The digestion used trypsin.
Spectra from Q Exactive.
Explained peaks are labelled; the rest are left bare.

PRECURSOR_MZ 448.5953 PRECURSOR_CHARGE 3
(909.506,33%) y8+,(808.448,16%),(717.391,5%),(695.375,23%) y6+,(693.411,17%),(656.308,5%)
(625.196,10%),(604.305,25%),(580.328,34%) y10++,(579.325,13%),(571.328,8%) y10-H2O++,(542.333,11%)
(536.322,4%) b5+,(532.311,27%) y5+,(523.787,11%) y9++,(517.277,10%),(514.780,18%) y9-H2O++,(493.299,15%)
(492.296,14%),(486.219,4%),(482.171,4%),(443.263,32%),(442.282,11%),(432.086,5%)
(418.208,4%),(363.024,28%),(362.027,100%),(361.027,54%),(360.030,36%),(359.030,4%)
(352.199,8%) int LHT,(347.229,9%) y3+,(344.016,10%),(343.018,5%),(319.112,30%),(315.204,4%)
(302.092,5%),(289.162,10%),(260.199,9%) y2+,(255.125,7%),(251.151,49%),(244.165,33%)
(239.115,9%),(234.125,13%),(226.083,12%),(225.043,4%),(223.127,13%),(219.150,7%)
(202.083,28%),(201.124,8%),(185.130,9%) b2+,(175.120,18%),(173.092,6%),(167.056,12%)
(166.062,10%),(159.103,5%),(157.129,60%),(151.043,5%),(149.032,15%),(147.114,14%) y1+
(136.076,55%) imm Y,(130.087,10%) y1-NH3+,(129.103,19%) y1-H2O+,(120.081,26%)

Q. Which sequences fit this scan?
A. AILHTLYGQSLK (high)

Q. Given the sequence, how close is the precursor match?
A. Calculation gives m/z 448.5942, hence an error of +2.4 ppm.